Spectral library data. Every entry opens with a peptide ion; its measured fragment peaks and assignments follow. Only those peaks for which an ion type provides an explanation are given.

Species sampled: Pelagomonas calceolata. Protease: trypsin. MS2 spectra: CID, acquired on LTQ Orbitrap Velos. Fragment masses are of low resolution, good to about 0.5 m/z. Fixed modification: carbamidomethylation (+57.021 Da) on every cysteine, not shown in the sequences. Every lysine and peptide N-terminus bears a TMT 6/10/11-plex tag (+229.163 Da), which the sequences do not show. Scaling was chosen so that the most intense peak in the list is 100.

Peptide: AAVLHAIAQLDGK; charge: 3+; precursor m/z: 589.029
m/z 361.28, y 49, annotation b5²⁺
m/z 372.37, y 4, annotation b2
m/z 373.35, y 1, annotation b2 iso1
m/z 376.31, y 7, annotation y1
m/z 377.23, y 1, annotation y1 iso1
m/z 396.80, y 100, annotation b6²⁺
m/z 433.37, y 40, annotation y2
m/z 434.32, y 8, annotation y2 iso1
m/z 453.46, y 60, annotation b7²⁺
m/z 471.34, y 24, annotation b3
m/z 472.52, y 4, annotation b3 iso1
m/z 488.96, y 65, annotation b8²⁺
m/z 548.38, y 61, annotation y3
m/z 549.37, y 15, annotation y3 iso1
m/z 552.94, y 80, annotation b9²⁺
m/z 556.49, y 3, annotation a4
m/z 609.48, y 27, annotation b10²⁺
m/z 661.47, y 29, annotation y4
m/z 662.45, y 12, annotation y4 iso1
m/z 666.99, y 30, annotation b11²⁺
m/z 721.58, y 9, annotation b5
m/z 722.54, y 3, annotation b5 iso1
m/z 771.59, y 3, annotation y5-H2O
m/z 772.53, y 7, annotation y5-NH3
m/z 773.59, y 2, annotation y5-NH3 iso1
m/z 789.51, y 19, annotation y5
m/z 790.53, y 10, annotation y5 iso1
m/z 860.60, y 26, annotation y6
m/z 861.56, y 9, annotation y6 iso1
m/z 905.70, y 2, annotation b7
m/z 906.58, y 1, annotation b7 iso1
m/z 973.66, y 5, annotation y7
m/z 974.62, y 2, annotation y7 iso1
m/z 976.81, y 2, annotation b8
How sure: confident

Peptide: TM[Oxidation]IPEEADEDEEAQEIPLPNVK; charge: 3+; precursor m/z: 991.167
m/z 344.01, y 2, annotation y4²⁺
m/z 448.91, y 9, annotation y6²⁺
m/z 478.32, y 3, annotation b2
m/z 505.62, y 3, annotation y7²⁺
m/z 563.52, y 3, annotation a3
m/z 591.45, y 24, annotation b3
m/z 592.47, y 3, annotation b3 iso1
m/z 686.45, y 30, annotation y4
m/z 687.42, y 8, annotation y4 iso1
m/z 817.88, y 14, annotation b12²⁺
m/z 844.58, y 3, annotation b13-H2O²⁺
m/z 853.71, y 11, annotation b13²⁺
m/z 896.64, y 100, annotation y6
m/z 897.62, y 34, annotation y6 iso1
m/z 946.53, y 9, annotation b6
m/z 947.57, y 3, annotation b6 iso1
m/z 1009.73, y 8, annotation y7
m/z 1010.75, y 3, annotation y7 iso1
m/z 1017.56, y 9, annotation b7
m/z 1018.54, y 4, annotation b7 iso1
m/z 1132.58, y 3, annotation b8
m/z 1133.68, y 2, annotation b8 iso1
m/z 1138.82, y 2, annotation y8
m/z 1243.60, y 3, annotation b9-H2O
m/z 1261.67, y 7, annotation b9
m/z 1262.61, y 4, annotation b9 iso1
m/z 1298.96, y 8, annotation b21²⁺
m/z 1376.71, y 4, annotation b10
m/z 1377.76, y 2, annotation b10 iso1
m/z 1505.69, y 4, annotation b11
m/z 1634.71, y 7, annotation b12
m/z 1635.68, y 4, annotation b12 iso1
m/z 1705.74, y 6, annotation b13
m/z 1706.68, y 5, annotation b13 iso1
How sure: confident

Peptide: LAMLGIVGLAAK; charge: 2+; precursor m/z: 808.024
m/z 315.28, y 9, annotation a1
m/z 343.28, y 29, annotation b1
m/z 376.33, y 35, annotation y1
m/z 377.25, y 6, annotation y1 iso1
m/z 386.46, y 8, annotation a2
m/z 414.32, y 51, annotation b2
m/z 415.35, y 7, annotation b2 iso1
m/z 447.40, y 41, annotation y2
m/z 448.35, y 10, annotation y2 iso1
m/z 517.41, y 17, annotation a3
m/z 518.42, y 49, annotation y3
m/z 519.54, y 9, annotation y3 iso1
m/z 545.40, y 81, annotation b3
m/z 546.37, y 22, annotation b3 iso1
m/z 630.52, y 14, annotation a4
m/z 631.52, y 22, annotation y4
m/z 632.54, y 5, annotation y4 iso1
m/z 658.51, y 56, annotation b4
m/z 659.48, y 15, annotation b4 iso1
m/z 687.49, y 8, annotation a5
m/z 688.53, y 100, annotation y5
m/z 689.50, y 24, annotation y5 iso1
m/z 715.55, y 76, annotation b5
m/z 716.54, y 28, annotation b5 iso1
m/z 828.63, y 58, annotation b6
m/z 829.64, y 20, annotation b6 iso1
m/z 900.74, y 18, annotation y7
m/z 901.71, y 7, annotation y7 iso1
m/z 927.73, y 57, annotation b7
m/z 928.70, y 28, annotation b7 iso1
m/z 957.75, y 69, annotation y8
m/z 958.75, y 32, annotation y8 iso1
m/z 984.68, y 22, annotation b8
m/z 985.72, y 13, annotation b8 iso1
m/z 1070.81, y 40, annotation y9
m/z 1071.86, y 17, annotation y9 iso1
m/z 1097.80, y 24, annotation b9
m/z 1098.82, y 10, annotation b9 iso1
m/z 1168.81, y 21, annotation b10
m/z 1169.85, y 7, annotation b10 iso1
m/z 1201.85, y 20, annotation y10
m/z 1202.91, y 15, annotation y10 iso1
m/z 1239.93, y 11, annotation b11
m/z 1240.85, y 5, annotation b11 iso1
m/z 1272.91, y 28, annotation y11
m/z 1273.98, y 13, annotation y11 iso1
How sure: confident

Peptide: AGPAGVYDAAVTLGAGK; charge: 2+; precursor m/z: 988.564
m/z 301.13, y 7, annotation b1
m/z 358.17, y 5, annotation b2
m/z 376.23, y 10, annotation y1
m/z 433.32, y 16, annotation y2
m/z 434.28, y 3, annotation y2 iso1
m/z 455.38, y 4, annotation b3
m/z 498.30, y 9, annotation a4
m/z 504.32, y 10, annotation y3
m/z 526.29, y 16, annotation b4
m/z 555.31, y 4, annotation a5
m/z 561.37, y 43, annotation y4
m/z 562.33, y 8, annotation y4 iso1
m/z 583.35, y 28, annotation b5
m/z 584.29, y 5, annotation b5 iso1
m/z 654.41, y 21, annotation a6
m/z 674.48, y 23, annotation y5
m/z 675.38, y 4, annotation y5 iso1
m/z 682.41, y 23, annotation b6
m/z 683.44, y 7, annotation b6 iso1
m/z 775.54, y 49, annotation y6
m/z 776.50, y 15, annotation y6 iso1
m/z 817.54, y 4, annotation a7
m/z 845.49, y 15, annotation b7
m/z 846.45, y 5, annotation b7 iso1
m/z 856.62, y 3, annotation y7-H2O
m/z 874.56, y 19, annotation y7
m/z 875.54, y 9, annotation y7 iso1
m/z 945.63, y 18, annotation y8
m/z 946.57, y 9, annotation y8 iso1
m/z 960.62, y 100, annotation b8
m/z 961.61, y 36, annotation b8 iso1
m/z 998.62, y 6, annotation y9-H2O
m/z 1016.68, y 71, annotation y9
m/z 1017.68, y 31, annotation y9 iso1
m/z 1031.59, y 14, annotation b9
m/z 1032.67, y 7, annotation b9 iso1
m/z 1102.63, y 32, annotation b10
m/z 1103.65, y 14, annotation b10 iso1
m/z 1114.76, y 3, annotation y10-NH3
m/z 1131.74, y 15, annotation y10
m/z 1132.72, y 7, annotation y10 iso1
m/z 1201.78, y 29, annotation b11
m/z 1202.71, y 15, annotation b11 iso1
m/z 1284.81, y 4, annotation b12-H2O
m/z 1294.81, y 30, annotation y11
m/z 1295.81, y 18, annotation y11 iso1
m/z 1302.81, y 10, annotation b12
m/z 1303.77, y 8, annotation b12 iso1
m/z 1393.89, y 6, annotation y12
m/z 1394.85, y 3, annotation y12 iso1
m/z 1397.79, y 12, annotation b13-H2O
m/z 1415.85, y 9, annotation b13
m/z 1416.83, y 7, annotation b13 iso1
m/z 1450.88, y 9, annotation y13
m/z 1451.86, y 7, annotation y13 iso1
m/z 1472.84, y 9, annotation b14
m/z 1473.78, y 5, annotation b14 iso1
m/z 1543.85, y 7, annotation b15
m/z 1544.86, y 6, annotation b15 iso1
m/z 1600.81, y 3, annotation b16
m/z 1601.91, y 3, annotation y15-NH3
m/z 1618.91, y 16, annotation y15
m/z 1619.88, y 10, annotation y15 iso1
m/z 1675.94, y 10, annotation y16
m/z 1677.02, y 10, annotation y16 iso1
How sure: confident

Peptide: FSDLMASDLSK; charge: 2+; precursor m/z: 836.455
m/z 349.38, y 7, annotation a1
m/z 376.31, y 10, annotation y1
m/z 436.34, y 2, annotation a2
m/z 463.33, y 13, annotation y2
m/z 464.32, y 7, annotation b2
m/z 558.43, y 3, annotation y3-H2O
m/z 561.35, y 4, annotation b3-H2O
m/z 576.44, y 59, annotation y3
m/z 577.41, y 12, annotation y3 iso1
m/z 579.34, y 100, annotation b3
m/z 580.35, y 24, annotation b3 iso1
m/z 664.40, y 3, annotation a4
m/z 691.45, y 12, annotation y4
m/z 692.48, y 39, annotation b4
m/z 693.51, y 12, annotation b4 iso1
m/z 778.55, y 23, annotation y5
m/z 779.62, y 7, annotation y5 iso1
m/z 795.53, y 10, annotation a5
m/z 805.54, y 3, annotation b5-H2O
m/z 849.57, y 17, annotation y6
m/z 850.55, y 5, annotation y6 iso1
m/z 894.58, y 16, annotation b6
m/z 895.67, y 8, annotation b6 iso1
m/z 980.67, y 22, annotation y7
m/z 1076.74, y 2, annotation y8-NH3
m/z 1093.72, y 50, annotation y8
m/z 1094.72, y 23, annotation y8 iso1
m/z 1096.61, y 47, annotation b8
m/z 1097.68, y 19, annotation b8 iso1
m/z 1208.71, y 6, annotation y9
m/z 1209.74, y 8, annotation b9
m/z 1210.65, y 7, annotation b9 iso1
m/z 1295.73, y 8, annotation y10
m/z 1296.77, y 15, annotation b10
m/z 1297.73, y 4, annotation b10 iso1
How sure: confident